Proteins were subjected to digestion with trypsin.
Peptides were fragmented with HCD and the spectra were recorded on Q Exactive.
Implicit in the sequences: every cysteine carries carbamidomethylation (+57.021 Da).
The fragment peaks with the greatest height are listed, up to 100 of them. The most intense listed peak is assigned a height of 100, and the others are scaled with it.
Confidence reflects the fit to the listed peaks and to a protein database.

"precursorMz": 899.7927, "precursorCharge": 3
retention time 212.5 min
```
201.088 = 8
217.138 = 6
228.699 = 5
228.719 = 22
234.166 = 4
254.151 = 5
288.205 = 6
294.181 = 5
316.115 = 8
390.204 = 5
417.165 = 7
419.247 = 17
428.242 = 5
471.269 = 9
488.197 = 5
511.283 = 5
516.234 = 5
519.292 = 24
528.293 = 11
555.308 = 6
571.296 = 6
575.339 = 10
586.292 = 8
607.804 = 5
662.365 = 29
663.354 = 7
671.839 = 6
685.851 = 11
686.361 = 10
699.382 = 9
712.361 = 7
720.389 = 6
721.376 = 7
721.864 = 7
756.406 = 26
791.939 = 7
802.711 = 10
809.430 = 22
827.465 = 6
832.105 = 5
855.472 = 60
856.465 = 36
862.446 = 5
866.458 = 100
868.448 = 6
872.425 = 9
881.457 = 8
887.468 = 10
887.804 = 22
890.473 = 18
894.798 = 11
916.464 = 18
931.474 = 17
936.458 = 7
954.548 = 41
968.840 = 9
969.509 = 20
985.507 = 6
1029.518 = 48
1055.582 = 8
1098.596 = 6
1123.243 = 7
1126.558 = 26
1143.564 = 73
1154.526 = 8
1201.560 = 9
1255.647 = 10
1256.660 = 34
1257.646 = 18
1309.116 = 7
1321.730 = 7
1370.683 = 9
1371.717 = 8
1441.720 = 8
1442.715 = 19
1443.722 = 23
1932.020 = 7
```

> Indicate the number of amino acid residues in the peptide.
Number of residues: 25.

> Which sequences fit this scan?
#1 NRTVDIGVVTAEDALNYGFSGVMLR	0.99

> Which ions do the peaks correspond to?
866.458: y(8) | 1143.564: y(10) | 855.472: b(8) | 1029.518: y(9) | 954.548: b(9) | 1256.660: y(11) | 662.365: y(6) | 756.406: b(7) | 519.292: b(10)-H2O 2+ | 1443.722: y(13) M+1 | 809.430: y(7) | 1442.715: y(13) | 916.464: b(17) 2+ | 419.247: y(3) | 528.293: b(10) 2+ | 685.851: b(13) 2+ | 575.339: y(5) | 1255.647: b(12) | 699.382: b(6) | 872.425: y(16) 2+ | 1370.683: b(13) | 471.269: b(4) | 1441.720: b(14) | 201.088: int AE | 586.292: b(5) | 316.115: int AED | 1055.582: b(10) | 712.361: b(14)-H2O 2+ | 721.864: y(13) 2+ | 417.165: int TAED | 721.376: b(14) 2+ | 936.458: b(18)-NH3 2+ | 288.205: y(2) | 555.308: b(11)-NH3 2+ | 428.242: b(8) 2+